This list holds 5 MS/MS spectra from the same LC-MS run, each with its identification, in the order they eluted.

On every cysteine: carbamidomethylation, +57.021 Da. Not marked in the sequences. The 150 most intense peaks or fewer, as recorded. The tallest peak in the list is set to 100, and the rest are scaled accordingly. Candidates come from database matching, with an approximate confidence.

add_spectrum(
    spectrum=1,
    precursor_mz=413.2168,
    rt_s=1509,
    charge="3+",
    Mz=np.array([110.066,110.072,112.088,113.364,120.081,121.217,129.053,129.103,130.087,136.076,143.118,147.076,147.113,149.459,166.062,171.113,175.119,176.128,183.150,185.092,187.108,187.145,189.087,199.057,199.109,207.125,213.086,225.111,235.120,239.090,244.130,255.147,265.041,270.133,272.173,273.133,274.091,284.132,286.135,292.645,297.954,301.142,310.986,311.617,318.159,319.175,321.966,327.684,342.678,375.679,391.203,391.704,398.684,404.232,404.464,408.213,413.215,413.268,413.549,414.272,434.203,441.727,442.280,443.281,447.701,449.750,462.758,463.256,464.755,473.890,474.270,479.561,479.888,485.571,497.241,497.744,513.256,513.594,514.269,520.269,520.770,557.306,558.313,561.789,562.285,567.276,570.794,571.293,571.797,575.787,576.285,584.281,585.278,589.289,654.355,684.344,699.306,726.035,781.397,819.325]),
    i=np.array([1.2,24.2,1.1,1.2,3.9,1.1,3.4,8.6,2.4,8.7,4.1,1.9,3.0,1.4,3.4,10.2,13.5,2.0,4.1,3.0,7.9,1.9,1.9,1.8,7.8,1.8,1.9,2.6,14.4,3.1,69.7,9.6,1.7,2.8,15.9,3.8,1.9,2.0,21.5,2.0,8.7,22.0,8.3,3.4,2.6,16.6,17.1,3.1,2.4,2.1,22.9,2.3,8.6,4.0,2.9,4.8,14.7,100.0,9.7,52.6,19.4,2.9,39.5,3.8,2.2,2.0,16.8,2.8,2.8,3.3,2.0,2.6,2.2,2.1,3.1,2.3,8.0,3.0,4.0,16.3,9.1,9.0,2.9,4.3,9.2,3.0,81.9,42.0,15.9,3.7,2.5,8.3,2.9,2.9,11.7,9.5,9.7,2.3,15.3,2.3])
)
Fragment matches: Imm-R-NH3 at 112.088, a2 at 171.113, y1 at 175.119, internal PD-CO at 185.092, b2 at 199.109, internal PD at 213.086, y2-NH3 at 255.147, y2 at 272.173, b5-NH3++ at 284.132, b5++ at 292.645, y6++ at 327.684, b7++ at 398.684, precursor+++ at 413.215, precursor+++ iso1 at 413.549, y4 at 442.280, y4 iso1 at 443.281, y8++ at 462.758, y8++ iso1 at 463.256, y9++ at 520.269, y9++ iso1 at 520.770, y5 at 557.306, y5 iso1 at 558.313, y10-H2O++ at 561.789, y10-NH3++ at 562.285, y10++ at 570.794, y10++ iso1 at 571.293, y10++ iso2 at 571.797, b5 at 584.281, y6 at 654.355
Leading candidate: PTDRNPDGIPR [0.99]
Elemental formula: C51H84N18O18
Bonds covered: 8 of 10
Precursor neutral mass: 1236.629 Da

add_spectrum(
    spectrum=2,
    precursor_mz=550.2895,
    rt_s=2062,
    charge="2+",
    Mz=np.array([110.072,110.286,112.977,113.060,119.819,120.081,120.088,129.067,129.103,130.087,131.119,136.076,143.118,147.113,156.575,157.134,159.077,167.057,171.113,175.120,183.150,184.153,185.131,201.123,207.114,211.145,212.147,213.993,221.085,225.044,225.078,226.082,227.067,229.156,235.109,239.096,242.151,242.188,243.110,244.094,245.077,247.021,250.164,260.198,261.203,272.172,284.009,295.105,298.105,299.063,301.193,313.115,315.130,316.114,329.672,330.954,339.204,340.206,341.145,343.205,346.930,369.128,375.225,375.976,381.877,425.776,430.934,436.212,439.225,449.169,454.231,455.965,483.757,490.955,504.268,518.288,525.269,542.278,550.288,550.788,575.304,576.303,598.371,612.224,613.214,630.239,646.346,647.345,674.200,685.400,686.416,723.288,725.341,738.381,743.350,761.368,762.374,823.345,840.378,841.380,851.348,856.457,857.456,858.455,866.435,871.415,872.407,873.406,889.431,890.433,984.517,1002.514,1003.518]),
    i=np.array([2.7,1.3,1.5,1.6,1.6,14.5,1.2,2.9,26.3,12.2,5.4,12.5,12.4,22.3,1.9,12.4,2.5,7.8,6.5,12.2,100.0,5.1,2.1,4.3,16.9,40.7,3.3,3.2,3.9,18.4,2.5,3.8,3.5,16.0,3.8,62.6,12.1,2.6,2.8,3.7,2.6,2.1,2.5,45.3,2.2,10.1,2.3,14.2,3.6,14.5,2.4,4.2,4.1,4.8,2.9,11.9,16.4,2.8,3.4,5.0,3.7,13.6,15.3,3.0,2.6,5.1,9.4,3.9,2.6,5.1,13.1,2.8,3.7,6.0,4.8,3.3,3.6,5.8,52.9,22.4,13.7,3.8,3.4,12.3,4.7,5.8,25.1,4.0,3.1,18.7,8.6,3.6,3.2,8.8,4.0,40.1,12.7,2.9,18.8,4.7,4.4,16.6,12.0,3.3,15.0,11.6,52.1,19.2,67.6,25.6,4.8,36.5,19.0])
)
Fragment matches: y1-H2O at 129.103, y1-NH3 at 130.087, y1 at 147.113, a2 at 183.150, a2 iso1 at 184.153, b2 at 211.145, b2 iso1 at 212.147, internal ED-H2O at 227.067, internal LQ at 242.151, y2-H2O at 242.188, internal QD at 244.094, internal ED at 245.077, y2 at 260.198, y2 iso1 at 261.203, internal AED-H2O at 298.105, internal QDA at 315.130, internal AED at 316.114, b3 at 339.204, b3 iso1 at 340.206, y3 at 375.225, b4 at 454.231, y4 at 504.268, b5 at 525.269, precursor++ at 550.288, precursor++ iso1 at 550.788, y5 at 575.304, y5 iso1 at 576.303, y6 at 646.346, y6 iso1 at 647.345, y7 at 761.368, y7 iso1 at 762.374, b8-NH3 at 823.345, b8 at 840.378, b8 iso1 at 841.380, y8-H2O at 871.415, y8-NH3 at 872.407, y8-NH3 iso1 at 873.406, y8 at 889.431, y8 iso1 at 890.433, y9 at 1002.514, y9 iso1 at 1003.518
Leading candidate: PLQDAAEDLK [0.99]
Elemental formula: C47H78N12O18
Bonds covered: 9 of 9
Precursor neutral mass: 1098.564 Da

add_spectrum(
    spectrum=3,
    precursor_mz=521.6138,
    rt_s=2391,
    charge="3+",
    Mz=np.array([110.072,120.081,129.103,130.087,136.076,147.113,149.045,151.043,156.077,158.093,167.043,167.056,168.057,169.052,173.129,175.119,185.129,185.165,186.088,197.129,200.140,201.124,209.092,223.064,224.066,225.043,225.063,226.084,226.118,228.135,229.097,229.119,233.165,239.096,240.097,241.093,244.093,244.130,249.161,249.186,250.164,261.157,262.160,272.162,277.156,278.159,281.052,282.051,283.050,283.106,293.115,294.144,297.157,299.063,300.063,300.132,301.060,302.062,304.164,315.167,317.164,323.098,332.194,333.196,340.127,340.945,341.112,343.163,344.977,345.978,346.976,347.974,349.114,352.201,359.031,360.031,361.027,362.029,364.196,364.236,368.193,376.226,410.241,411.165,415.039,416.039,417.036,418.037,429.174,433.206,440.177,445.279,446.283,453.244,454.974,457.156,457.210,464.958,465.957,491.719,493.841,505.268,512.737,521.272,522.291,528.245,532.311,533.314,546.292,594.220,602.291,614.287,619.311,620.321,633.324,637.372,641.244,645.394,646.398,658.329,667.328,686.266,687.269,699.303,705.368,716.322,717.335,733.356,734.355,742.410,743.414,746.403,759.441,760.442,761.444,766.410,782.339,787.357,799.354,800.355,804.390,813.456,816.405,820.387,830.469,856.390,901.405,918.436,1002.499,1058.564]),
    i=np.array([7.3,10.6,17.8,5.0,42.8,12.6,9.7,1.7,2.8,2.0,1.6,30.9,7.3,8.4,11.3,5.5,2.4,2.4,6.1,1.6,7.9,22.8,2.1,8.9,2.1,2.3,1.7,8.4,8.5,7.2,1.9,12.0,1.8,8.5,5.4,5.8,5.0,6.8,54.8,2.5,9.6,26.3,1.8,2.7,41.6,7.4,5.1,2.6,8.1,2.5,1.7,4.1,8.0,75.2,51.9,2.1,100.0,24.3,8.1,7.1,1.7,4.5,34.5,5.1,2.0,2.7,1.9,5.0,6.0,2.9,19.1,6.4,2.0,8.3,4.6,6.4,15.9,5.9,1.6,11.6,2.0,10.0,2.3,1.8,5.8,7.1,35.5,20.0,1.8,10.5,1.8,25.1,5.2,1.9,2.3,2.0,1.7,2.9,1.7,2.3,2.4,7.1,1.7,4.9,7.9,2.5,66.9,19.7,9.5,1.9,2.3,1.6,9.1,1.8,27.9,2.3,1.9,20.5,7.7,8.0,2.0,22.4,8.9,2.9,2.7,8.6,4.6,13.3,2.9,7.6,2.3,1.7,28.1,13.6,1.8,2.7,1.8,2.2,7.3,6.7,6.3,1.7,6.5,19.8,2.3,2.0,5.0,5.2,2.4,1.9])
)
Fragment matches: y1-H2O at 129.103, y1-NH3 at 130.087, Imm-Y at 136.076, y1 at 147.113, y2-NH3 at 244.130, a2 at 249.161, a2 iso1 at 250.164, y2 at 261.157, y2 iso1 at 262.160, internal SIA at 272.162, b2 at 277.156, b2 iso1 at 278.159, internal NNA at 300.132, y3-NH3 at 315.167, y3 at 332.194, y3 iso1 at 333.196, internal VEN at 343.163, b3 at 376.226, internal ENNA at 429.174, y4 at 445.279, y4 iso1 at 446.283, b4 at 505.268, y5 at 532.311, y5 iso1 at 533.314, b5 at 619.311, y6 at 645.394, y6 iso1 at 646.398, b6-NH3 at 716.322, b6 at 733.356, b6 iso1 at 734.355, y7-NH3 at 742.410, y7-NH3 iso1 at 743.414, y7 at 759.441, y7 iso1 at 760.442, y7 iso2 at 761.444, b7 at 804.390, y8-NH3 at 813.456, y8 at 830.469, b8-NH3 at 901.405, b8 at 918.436, y10 at 1058.564
Leading candidate: YLVENNANISIANK [0.99]
Elemental formula: C68H111N19O23
Bonds covered: 12 of 13
Precursor neutral mass: 1561.820 Da

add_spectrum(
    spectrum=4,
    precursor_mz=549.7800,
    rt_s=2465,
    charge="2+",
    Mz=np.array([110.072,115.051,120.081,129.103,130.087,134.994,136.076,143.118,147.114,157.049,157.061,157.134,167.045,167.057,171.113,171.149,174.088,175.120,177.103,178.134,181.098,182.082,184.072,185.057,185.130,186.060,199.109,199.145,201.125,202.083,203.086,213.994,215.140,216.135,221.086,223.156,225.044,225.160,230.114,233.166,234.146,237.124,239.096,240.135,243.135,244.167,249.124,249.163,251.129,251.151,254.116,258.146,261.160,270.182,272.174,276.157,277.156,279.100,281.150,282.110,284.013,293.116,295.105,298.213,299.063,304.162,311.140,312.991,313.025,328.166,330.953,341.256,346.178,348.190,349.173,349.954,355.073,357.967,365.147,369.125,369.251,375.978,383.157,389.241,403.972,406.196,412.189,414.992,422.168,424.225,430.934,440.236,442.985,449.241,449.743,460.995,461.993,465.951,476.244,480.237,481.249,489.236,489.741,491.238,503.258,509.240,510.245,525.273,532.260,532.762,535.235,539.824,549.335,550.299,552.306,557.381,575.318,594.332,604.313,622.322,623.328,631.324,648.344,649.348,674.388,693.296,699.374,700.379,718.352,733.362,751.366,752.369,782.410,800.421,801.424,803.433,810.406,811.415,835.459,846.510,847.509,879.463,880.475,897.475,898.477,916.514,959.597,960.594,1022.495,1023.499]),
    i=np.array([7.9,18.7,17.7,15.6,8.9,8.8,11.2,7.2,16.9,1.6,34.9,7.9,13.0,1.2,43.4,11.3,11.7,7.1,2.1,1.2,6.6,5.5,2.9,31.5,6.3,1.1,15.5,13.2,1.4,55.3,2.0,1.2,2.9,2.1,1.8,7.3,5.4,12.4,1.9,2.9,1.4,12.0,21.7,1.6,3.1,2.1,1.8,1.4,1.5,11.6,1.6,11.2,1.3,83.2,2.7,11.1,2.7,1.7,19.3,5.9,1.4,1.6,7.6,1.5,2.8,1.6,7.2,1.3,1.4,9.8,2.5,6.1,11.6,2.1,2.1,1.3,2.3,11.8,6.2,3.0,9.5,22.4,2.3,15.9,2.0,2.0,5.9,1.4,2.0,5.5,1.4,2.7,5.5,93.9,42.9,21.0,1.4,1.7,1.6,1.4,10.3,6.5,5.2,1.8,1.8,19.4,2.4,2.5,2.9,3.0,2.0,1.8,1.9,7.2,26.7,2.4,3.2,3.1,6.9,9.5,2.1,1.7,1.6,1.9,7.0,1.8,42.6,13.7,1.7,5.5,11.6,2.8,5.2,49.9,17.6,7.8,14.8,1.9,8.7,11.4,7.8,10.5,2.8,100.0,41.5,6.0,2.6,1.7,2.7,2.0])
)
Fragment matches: Imm-F at 120.081, y1-H2O at 129.103, y1-NH3 at 130.087, Imm-Y at 136.076, y1 at 147.114, internal PT-CO at 171.113, a2 at 174.088, internal PT-H2O at 181.098, b2-H2O at 184.072, b2-NH3 at 185.057, b2-NH3 iso1 at 186.060, internal PT at 199.109, b2 at 202.083, b2 iso1 at 203.086, internal LQ[Deamidated]-CO at 215.140, internal LQ[Deamidated] at 243.135, internal TF at 249.124, internal YL-CO at 249.163, y2-H2O at 258.146, y2 at 276.157, internal YL at 277.156, b3-NH3 at 282.110, internal FY at 311.140, internal PTF-H2O at 328.166, internal PTF at 346.178, b4-NH3 at 383.157, y3 at 389.241, internal YLQ[Deamidated] at 406.196, internal TFY at 412.189, internal FYL at 424.225, y7-H2O++ at 440.236, y7++ at 449.241, y7++ iso1 at 449.743, internal PTFY at 509.240, internal PTFY iso1 at 510.245, internal TFYL at 525.273, y4 at 552.306, internal PTFYL at 622.322, internal PTFYL iso1 at 623.328, b6-NH3 at 693.296, y5 at 699.374, y5 iso1 at 700.379, internal PTFYLQ[Deamidated] at 751.366, internal PTFYLQ[Deamidated] iso1 at 752.369, y6-H2O at 782.410, y6 at 800.421, y6 iso1 at 801.424, y7-H2O at 879.463, y7 at 897.475, y7 iso1 at 898.477
Leading candidate: SNPTFYLQ[Deamidated]K [0.99]
Elemental formula: C51H75N11O16
Bonds covered: 7 of 8
Precursor neutral mass: 1097.545 Da

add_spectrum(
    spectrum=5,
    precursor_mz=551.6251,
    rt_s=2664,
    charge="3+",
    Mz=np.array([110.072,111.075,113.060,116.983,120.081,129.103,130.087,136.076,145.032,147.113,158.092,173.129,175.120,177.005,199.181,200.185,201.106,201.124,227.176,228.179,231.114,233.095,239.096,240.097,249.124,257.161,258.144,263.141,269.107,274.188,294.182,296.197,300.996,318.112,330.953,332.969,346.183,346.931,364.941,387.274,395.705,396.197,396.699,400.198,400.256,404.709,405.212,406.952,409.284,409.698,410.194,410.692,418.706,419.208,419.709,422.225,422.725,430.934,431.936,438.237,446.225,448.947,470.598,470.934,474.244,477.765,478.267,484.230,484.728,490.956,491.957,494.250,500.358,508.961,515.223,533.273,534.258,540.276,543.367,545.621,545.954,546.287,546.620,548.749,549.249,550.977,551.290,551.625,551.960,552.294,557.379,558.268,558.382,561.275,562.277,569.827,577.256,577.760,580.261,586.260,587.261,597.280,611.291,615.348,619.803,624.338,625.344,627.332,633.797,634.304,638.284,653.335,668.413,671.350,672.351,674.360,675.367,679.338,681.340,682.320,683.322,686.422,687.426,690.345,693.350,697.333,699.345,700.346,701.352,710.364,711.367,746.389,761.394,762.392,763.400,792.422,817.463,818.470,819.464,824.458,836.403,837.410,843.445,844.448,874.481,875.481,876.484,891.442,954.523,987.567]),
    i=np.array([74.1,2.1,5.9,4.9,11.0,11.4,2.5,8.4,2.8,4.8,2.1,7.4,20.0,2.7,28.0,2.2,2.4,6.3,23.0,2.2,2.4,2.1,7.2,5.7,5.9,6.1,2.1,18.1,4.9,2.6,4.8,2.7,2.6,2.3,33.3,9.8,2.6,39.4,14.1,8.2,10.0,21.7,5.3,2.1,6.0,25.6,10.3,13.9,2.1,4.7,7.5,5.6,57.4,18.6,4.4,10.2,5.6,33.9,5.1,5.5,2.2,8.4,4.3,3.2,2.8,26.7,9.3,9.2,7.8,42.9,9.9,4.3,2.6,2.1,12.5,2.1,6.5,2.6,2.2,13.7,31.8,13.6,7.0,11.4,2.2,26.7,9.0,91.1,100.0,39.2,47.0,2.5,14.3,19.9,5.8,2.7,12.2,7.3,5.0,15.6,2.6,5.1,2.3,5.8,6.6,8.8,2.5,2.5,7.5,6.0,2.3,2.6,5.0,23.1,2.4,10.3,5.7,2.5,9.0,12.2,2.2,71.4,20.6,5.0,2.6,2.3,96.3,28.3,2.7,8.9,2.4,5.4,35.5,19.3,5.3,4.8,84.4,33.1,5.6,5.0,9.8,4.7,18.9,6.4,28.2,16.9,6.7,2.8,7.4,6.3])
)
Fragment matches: Imm-H at 110.072, Imm-H iso1 at 111.075, y1-NH3 at 158.092, y1 at 175.120, internal LI-CO at 199.181, internal LI-CO iso1 at 200.185, internal LI at 227.176, internal LI iso1 at 228.179, y2-NH3 at 257.161, internal HM at 269.107, y2 at 274.188, internal MEG at 318.112, y3 at 387.274, b3 at 400.198, b7-H2O++ at 409.698, b7-NH3++ at 410.194, b7-NH3++ iso1 at 410.692, b7++ at 418.706, b7++ iso1 at 419.208, b7++ iso2 at 419.709, y12+++ at 470.598, y12+++ iso1 at 470.934, y8++ at 477.765, y8++ iso1 at 478.267, b8++ at 484.230, b8++ iso1 at 484.728, y4 at 500.358, b4 at 515.223, precursor-H2O+++ at 545.621, precursor-NH3+++ at 545.954, precursor-NH3+++ iso1 at 546.287, precursor-NH3+++ iso2 at 546.620, b9++ at 548.749, b9++ iso1 at 549.249, precursor+++ at 551.625, precursor+++ iso1 at 551.960, precursor+++ iso2 at 552.294, y5 at 557.379, a5 at 558.268, y5 iso1 at 558.382, y10++ at 569.827, b10++ at 577.256, b10++ iso1 at 577.760, b5 at 586.260, b5 iso1 at 587.261, b11++ at 633.797, b11++ iso1 at 634.304, y6-H2O at 668.413, a6 at 671.350, a6 iso1 at 672.351, b6-H2O at 681.340, b6-NH3 at 682.320, b6-NH3 iso1 at 683.322, y6 at 686.422, y6 iso1 at 687.426, b12++ at 690.345, b6 at 699.345, b6 iso1 at 700.346, b6 iso2 at 701.352, y7 at 817.463, y7 iso1 at 818.470, b7 at 836.403, b7 iso1 at 837.410, y8 at 954.523
Leading candidate: QDRDALHMEGLIVR [0.99]
Elemental formula: C69H117N23O22S
Bonds covered: 12 of 13
Precursor neutral mass: 1651.853 Da

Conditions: Taxon: Homo sapiens. Digestion: trypsin. Acquired with HCD fragmentation.